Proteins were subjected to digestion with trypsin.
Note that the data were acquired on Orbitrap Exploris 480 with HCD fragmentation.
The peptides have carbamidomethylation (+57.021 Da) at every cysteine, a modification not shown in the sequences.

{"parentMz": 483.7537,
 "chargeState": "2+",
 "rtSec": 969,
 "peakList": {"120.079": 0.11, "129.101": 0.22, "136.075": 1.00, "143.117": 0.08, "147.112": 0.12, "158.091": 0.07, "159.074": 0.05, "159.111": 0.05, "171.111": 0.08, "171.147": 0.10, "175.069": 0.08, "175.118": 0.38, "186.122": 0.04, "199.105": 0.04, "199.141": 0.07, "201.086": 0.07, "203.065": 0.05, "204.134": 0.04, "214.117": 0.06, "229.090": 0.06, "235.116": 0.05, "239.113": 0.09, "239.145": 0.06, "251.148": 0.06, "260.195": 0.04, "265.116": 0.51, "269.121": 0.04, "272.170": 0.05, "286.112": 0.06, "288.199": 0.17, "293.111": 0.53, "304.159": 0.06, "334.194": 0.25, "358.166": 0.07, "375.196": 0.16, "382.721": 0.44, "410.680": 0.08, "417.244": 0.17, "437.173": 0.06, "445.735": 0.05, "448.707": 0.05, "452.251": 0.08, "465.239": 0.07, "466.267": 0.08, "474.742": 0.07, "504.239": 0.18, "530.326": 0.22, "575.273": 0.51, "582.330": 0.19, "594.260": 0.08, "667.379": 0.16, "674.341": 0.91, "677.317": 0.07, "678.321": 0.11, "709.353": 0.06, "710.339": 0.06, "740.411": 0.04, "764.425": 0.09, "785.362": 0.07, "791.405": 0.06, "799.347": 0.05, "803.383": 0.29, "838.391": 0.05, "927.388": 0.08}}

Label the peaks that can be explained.
158.091 is y_1-NH3+; 175.069 is a_2+; 175.118 is y_1+; 203.065 is b_2+; 304.159 is y_2+; 334.194 is y_5++; 382.721 is y_6++; 417.244 is y_3+; 437.173 is b_4+; 474.742 is p-H2O++; 530.326 is y_4+; 667.379 is y_5+

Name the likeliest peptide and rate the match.
1) DSPHIIER | very high